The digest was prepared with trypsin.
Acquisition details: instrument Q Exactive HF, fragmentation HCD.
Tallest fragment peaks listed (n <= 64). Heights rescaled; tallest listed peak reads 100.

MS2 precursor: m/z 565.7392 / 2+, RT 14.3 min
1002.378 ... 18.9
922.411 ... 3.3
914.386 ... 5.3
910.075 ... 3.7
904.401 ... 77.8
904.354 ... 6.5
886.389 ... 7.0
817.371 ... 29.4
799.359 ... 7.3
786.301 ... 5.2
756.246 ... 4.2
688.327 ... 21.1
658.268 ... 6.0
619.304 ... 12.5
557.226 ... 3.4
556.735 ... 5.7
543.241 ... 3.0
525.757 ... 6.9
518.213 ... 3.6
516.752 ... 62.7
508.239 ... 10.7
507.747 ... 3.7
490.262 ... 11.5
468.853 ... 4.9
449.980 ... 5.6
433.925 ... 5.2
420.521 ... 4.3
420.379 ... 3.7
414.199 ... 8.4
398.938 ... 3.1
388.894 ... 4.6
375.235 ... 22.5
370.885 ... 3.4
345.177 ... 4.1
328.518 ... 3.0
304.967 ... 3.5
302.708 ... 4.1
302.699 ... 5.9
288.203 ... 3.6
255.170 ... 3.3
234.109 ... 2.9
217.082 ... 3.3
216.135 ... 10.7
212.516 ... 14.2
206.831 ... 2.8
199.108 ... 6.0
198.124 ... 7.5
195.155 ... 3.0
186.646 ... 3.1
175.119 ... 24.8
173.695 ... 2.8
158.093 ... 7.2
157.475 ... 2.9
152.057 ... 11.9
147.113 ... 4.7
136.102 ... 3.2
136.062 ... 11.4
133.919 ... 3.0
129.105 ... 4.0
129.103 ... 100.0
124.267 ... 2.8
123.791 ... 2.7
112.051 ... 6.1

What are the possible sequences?
KSES[Phospho]EDSIR [0.99]

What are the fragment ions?
y1-NH3 158.093; y1 175.119; b2-H2O 198.124; b2-NH3 199.108; b2 216.135; int(SE) 217.082; y2 288.203; b3 345.177; y3 375.235; b4-H3PO4 414.199; y4 490.262; precursor-H3PO4++ 516.752; b5-H3PO4 543.241; precursor-H2O++ 556.735; precursor-NH3++ 557.226; y5 619.304; b6-H3PO4 658.268; y6-H3PO4 688.327; b6 756.246; y6 786.301; y7-H3PO4 817.371; y8-H3PO4 904.401; y8 1002.378

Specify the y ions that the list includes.
y1, y2, y3, y4, y5, y6 and y8.

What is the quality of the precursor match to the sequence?
Theory gives m/z 565.7399; the error is then -1.2 ppm.

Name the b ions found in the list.
b2, b3 and b6.